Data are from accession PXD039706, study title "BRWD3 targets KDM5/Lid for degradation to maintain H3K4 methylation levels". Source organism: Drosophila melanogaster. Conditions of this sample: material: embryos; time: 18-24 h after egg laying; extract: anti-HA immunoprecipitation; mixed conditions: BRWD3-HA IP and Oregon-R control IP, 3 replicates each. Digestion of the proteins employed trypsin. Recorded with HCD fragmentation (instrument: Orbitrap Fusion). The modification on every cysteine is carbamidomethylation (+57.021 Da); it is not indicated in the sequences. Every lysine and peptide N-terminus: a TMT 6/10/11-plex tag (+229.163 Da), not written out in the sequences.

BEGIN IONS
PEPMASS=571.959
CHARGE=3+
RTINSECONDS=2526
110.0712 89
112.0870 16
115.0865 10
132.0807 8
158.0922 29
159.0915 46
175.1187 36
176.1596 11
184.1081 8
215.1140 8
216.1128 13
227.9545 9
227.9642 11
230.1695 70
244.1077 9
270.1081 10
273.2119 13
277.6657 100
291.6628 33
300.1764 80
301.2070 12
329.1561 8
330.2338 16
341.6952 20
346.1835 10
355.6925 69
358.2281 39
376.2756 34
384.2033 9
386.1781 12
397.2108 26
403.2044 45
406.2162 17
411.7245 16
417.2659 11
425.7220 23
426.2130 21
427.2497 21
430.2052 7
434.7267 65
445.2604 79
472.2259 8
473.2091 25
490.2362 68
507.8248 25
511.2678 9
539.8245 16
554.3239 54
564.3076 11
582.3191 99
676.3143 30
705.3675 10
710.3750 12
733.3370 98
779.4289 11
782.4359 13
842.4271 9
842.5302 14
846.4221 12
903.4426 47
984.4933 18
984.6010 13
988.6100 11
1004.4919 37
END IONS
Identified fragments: 175.1187 [y1]; 346.1835 [y4]; 403.2044 [y5]; 490.2362 [y6]; 676.3143 [y7]; 733.3370 [y8]; 846.4221 [y9]; 903.4426 [y10]; 1004.4919 [y11]; 358.2281 [b1]; 445.2604 [b2]; 582.3191 [b3]; 291.6628 [b3++]; 710.3750 [b4]; 355.6925 [b4++]; 406.2162 [b5++]; 434.7267 [b6++]; 158.0922 [y1-NH3]; 215.1140 [y2-NH3]; 329.1561 [y4-NH3]; 386.1781 [y5-NH3]; 472.2259 [y6-H2O]; 473.2091 [y6-NH3]; 427.2497 [b2-H2O]; 564.3076 [b3-H2O]; 397.2108 [b5-H2O++]; 425.7220 [b6-H2O++]; 426.2130 [b6-NH3++]; 511.2678 [b8-NH3++]; 330.2338 [a1]; 417.2659 [a2]; 554.3239 [a3]; 216.1128 [internal-GW-CO]; 244.1077 [internal-GW]; 110.0712 [imm(H)]; 112.0870 [imm(R-NH3)]; 159.0915 [imm(W)]; 230.1695 [tag ion]
Leading candidate: QSHQTGLGWSGGGGR (prob. 99%)
Bonds covered: 12 of 14